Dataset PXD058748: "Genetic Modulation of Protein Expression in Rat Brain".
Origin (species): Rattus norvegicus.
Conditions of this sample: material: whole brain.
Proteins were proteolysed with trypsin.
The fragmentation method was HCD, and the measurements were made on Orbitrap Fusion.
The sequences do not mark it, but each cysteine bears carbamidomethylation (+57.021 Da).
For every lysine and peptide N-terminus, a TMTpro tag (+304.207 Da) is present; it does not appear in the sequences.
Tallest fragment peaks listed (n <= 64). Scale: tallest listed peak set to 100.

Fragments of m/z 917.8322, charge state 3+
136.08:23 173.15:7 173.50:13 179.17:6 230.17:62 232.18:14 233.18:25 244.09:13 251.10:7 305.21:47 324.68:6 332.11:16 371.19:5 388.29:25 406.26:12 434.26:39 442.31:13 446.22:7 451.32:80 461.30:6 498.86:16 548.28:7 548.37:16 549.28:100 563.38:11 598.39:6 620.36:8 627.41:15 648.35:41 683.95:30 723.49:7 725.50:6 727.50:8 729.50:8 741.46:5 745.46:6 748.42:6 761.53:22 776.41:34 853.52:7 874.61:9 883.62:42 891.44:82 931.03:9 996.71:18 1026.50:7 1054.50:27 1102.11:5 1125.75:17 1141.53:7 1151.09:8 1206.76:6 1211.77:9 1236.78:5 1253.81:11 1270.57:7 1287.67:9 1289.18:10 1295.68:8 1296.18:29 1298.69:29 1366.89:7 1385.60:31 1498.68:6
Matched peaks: 451.32 -> y1, 883.62 -> y2, 442.31 -> y2++, 996.71 -> y3, 498.86 -> y3++, 1125.75 -> y4, 563.38 -> y4++, 1253.81 -> y5, 627.41 -> y5++, 1366.89 -> y6, 683.95 -> y6++, 741.46 -> y7++, 931.03 -> y10++, 1102.11 -> y13++, 434.26 -> b1, 549.28 -> b2, 648.35 -> b3, 776.41 -> b4, 891.44 -> b5, 1054.50 -> b6, 1141.53 -> b7, 1270.57 -> b8, 1385.60 -> b9, 1498.68 -> b10, 1151.09 -> b14++, 1236.78 -> y5-NH3, 406.26 -> a1, 620.36 -> a3, 748.42 -> a4, 1026.50 -> a6, 244.09 -> int QD, 251.10 -> int YS, 332.11 -> int SED, 371.19 -> int LQE, 136.08 -> Y immonium, 305.21 -> whole tag
Sequence: EDVQDYSEDLQEIKK
ID confidence: 0.99
Mods: only the fixed ones
Molecular formula: C102[13C]21H198N22[15N]6O41
Error: -1.8 ppm
Intensity explained: 68%
Cleavages seen: 14 of 14
Protein: Mitochondrial proton/calcium exchanger protein (Letm1, Q5XIN6)
Organism: Rattus norvegicus
Precursor neutral mass: 2750.475 Da
Stretches of unproven order: none